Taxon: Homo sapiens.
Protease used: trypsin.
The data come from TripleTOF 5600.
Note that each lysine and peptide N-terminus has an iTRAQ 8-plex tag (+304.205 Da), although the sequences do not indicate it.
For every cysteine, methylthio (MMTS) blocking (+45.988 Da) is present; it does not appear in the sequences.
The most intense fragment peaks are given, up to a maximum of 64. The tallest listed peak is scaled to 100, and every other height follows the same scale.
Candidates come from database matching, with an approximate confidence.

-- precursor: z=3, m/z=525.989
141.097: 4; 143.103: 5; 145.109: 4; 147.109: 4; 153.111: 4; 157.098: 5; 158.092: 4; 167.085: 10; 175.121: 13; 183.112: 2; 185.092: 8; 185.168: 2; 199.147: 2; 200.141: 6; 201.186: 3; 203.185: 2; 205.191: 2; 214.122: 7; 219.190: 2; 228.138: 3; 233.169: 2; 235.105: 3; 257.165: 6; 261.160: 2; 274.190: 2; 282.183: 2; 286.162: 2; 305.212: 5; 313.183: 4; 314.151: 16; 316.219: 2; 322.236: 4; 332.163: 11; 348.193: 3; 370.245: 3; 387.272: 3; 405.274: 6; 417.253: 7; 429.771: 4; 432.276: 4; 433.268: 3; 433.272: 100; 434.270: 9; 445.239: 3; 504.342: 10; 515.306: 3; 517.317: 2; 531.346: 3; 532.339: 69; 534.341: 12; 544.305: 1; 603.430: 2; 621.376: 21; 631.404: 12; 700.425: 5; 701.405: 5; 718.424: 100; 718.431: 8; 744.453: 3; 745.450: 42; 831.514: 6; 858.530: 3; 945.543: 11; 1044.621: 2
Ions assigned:
  175.12 y1
  274.19 y2
  387.27 y3
  534.34 y4
  621.38 y5
  718.42 y6
  831.51 y7
  945.54 y8
  1044.62 y9
  433.27 b1
  532.34 b2
  631.40 b3
  745.45 b4
  858.53 b5
  158.09 y1-NH3
  257.17 y2-NH3
  370.25 y3-NH3
  517.32 y4-NH3
  700.43 y6-H2O
  701.41 y6-NH3
  515.31 b2-NH3
  405.27 a1
  504.34 a2
  157.10 internal PS-CO
  185.09 internal PS
  261.16 internal FI
  314.15 internal PSF-H2O
  332.16 internal PSF
  348.19 internal SFI
  305.21 intact tag
Peptide: QVVNIPSFIVR
P(correct): 0.99
Chemical formula: C66[13C]7H122N19[15N]O18 | Matched intensity: 79% | Bond coverage: 10 of 10